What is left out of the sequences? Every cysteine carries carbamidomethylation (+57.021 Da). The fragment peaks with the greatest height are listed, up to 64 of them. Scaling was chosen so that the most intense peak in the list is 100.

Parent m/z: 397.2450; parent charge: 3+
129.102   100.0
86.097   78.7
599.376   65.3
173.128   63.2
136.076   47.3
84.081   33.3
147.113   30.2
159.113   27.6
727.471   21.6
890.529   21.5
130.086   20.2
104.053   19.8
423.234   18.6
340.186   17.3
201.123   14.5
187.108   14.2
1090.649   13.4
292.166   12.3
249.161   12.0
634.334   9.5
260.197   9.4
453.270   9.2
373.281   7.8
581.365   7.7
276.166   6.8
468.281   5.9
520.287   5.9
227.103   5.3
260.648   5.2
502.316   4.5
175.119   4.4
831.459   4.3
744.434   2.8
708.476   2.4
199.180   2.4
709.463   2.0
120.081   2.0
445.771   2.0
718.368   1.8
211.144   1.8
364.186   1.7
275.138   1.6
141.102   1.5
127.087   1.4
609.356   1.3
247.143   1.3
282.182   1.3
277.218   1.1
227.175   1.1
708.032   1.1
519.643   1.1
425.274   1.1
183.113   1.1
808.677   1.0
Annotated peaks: 147.113 -> y1 +K, 260.197 -> y2 +L, 373.281 -> y3 +L, 599.376 -> y5 +PE, 727.471 -> y6 +K, 890.529 -> y7 +Y, 445.771 -> y7(2+), 1090.649 -> y9 +SL, 187.108 -> b2 +VS, 129.102 -> y1-H2O, 130.086 -> y1-NH3, 581.365 -> y5-H2O, 709.463 -> y6-H2O, 282.182 -> b3-H2O, 159.113 -> a2, 173.128 -> int. SL-CO, 183.113 -> int. SL-H2O, 199.180 -> int. LL-CO, 201.123 -> int. SL, 227.103 -> int. PE, 227.175 -> int. LL, 292.166 -> int. YK, 340.186 -> int. PEL, 364.186 -> int. SLY, 453.270 -> int. PELL, 468.281 -> int. KPEL, 84.081 -> Imm-K-NH3, 86.097 -> Imm-L/I, 136.076 -> Imm-Y
ID: VSLYKPELLK
Certainty: near certain
Molecular formula: C57H96N12O15
Matched intensity: 85%
Backbone bonds with an ion: 8 of 9
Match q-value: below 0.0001
Protein match: Luciferase-like monooxygenase family protein (NVIE_015060, A0A060HKE5)
Protein positions: 252-261
Precursor neutral mass: 1188.713 Da
Order not fixed by the main ion series: P6-E7

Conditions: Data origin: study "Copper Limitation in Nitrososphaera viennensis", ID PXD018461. The sample was obtained from Nitrososphaera viennensis EN76. Experimental condition: strain: EN76; material: cells; treatment: copper limitation (TETA chelator); time: 13 days; extract: TRIzol protein extract. Protease used: trypsin. The measurements were made on Q Exactive Plus. Fragment m/z values are singly charged equivalents where a charge could be assigned, and as recorded otherwise.